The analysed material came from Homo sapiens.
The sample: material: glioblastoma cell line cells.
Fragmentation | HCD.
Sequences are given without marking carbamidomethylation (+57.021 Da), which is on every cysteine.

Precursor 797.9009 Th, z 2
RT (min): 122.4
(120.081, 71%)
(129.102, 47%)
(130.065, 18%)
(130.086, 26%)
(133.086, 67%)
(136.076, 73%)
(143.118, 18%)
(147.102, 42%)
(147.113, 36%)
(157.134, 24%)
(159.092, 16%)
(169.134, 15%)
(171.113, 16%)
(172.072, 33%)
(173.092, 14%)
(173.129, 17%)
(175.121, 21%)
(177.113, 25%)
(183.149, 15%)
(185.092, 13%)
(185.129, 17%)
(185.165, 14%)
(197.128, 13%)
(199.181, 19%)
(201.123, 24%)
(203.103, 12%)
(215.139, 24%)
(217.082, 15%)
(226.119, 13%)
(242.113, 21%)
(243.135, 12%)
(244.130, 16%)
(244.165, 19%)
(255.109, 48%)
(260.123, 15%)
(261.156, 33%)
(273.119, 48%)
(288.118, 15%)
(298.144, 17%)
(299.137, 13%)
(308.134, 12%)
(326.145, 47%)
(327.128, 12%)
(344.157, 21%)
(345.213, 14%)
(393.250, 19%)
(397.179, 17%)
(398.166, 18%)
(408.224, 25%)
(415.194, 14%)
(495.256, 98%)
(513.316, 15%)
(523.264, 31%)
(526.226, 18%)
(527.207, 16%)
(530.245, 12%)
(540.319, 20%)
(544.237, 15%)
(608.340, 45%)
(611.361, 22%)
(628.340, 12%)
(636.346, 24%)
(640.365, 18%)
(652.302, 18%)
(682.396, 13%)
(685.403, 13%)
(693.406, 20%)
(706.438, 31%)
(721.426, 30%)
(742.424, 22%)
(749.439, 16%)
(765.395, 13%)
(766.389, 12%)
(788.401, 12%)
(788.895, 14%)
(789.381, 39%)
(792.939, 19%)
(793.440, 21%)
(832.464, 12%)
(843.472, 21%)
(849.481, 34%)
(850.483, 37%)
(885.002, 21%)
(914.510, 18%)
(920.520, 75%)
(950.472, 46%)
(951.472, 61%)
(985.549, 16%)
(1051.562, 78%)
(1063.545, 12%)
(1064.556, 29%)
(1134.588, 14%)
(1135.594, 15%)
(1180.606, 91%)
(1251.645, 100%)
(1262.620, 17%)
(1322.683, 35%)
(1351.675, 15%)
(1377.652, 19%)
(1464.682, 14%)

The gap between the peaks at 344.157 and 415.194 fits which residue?
A difference of 71.037 is observed; it matches alanine (A), residue mass 71.037.

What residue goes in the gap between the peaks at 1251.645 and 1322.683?
Gap: 71.038 | Match: alanine (A) | Residue mass: 71.037

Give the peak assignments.
1251.65	y11
495.26	y4
1180.61	y10
1051.56	y9
920.52	y8
120.08	immonium F
273.12	b3
255.11	b3-H2O
326.15	b4-H2O
129.10	y1-H2O
608.34	y5
789.38	prec-NH3++
850.48	y7 M+1
147.11	y1
1322.68	y12
849.48	y7
172.07	b2
261.16	y2
721.43	y6
130.09	y1-NH3
408.22	y3
201.12	LS internal
344.16	b4
526.23	b6-H2O
398.17	b5-NH3
397.18	b5-H2O
173.13	LS-CO internal
244.13	y2-NH3
527.21	b6-NH3
544.24	b6
788.90	prec-H2O++
415.19	b5
173.09	TA internal
832.46	y7-NH3
327.13	b4-NH3

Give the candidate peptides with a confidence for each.
GNTAAQ(deam)MAQILSFNK
Conf.: very high, 99%

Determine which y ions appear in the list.
y1, y2, y3, y4, y5, y6, y7, y8, y9, y10, y11 and y12.